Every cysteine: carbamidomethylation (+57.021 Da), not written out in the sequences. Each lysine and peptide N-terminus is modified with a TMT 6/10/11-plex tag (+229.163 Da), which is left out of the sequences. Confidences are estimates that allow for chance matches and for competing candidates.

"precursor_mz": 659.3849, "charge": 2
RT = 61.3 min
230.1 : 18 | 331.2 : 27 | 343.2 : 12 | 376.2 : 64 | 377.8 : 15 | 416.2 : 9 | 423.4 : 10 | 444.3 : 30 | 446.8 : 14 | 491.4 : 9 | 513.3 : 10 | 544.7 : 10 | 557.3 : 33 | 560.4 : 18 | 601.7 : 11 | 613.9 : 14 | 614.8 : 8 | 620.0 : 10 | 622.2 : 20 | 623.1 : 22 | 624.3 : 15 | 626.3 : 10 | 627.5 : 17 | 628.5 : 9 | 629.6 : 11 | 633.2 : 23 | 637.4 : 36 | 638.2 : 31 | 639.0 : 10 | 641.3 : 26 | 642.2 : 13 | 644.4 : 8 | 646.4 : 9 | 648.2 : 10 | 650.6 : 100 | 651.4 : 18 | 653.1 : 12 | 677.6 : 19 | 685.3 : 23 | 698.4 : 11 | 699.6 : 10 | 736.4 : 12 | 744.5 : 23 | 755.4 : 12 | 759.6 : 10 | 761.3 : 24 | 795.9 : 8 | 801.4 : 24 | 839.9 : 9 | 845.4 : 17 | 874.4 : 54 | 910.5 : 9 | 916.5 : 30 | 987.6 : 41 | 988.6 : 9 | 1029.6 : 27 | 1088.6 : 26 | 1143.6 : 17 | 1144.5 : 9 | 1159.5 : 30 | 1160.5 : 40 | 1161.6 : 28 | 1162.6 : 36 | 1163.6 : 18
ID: TILQCALNR - 99%
Modified residues: only the fixed ones | Elemental formula: C53[13C]4H101N16[15N]O16S | Calculated monoisotopic mass: 1316.7437 Da | Error: +8.7 ppm | Matched intensity: 36% | From protein: Annexin A7 (ANXA7, P20073) | Residues: 409-417 | Organism: Homo sapiens
Peak labels:
b1: 331.2
a2: 416.2
b2: 444.3
b3: 557.3
y5: 633.2
precursor-18^2+: 650.6
b4: 685.3
y6: 761.3
b5: 845.4
y7: 874.4
b6: 916.5
y8: 987.6
y8 isotope: 988.6
b7: 1029.6
b8: 1143.6
b8 isotope: 1144.5

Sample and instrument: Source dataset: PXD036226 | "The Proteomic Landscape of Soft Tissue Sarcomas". The analysed material came from Homo sapiens. Proteomic profiling of formalin-fixed paraffin-embedded tumour specimens from 321 soft tissue sarcoma patients across 11 histological subtypes, to find molecular subgroups and prognostic signatures. Samples were multiplexed with TMT 11-plex alongside a pooled reference channel and fractionated, so each run holds a mix of patients. Sample conditions: material: formalin-fixed paraffin-embedded tumour tissue; clinical group: soft tissue sarcoma; mixed: 10 sarcoma patient samples plus pooled reference; fraction: high-pH fraction 05. Protease: trypsin. The instrument was Orbitrap Fusion Lumos, and the fragmentation method was CID. Low-resolution MS/MS; allow 0.5 m/z on fragment masses.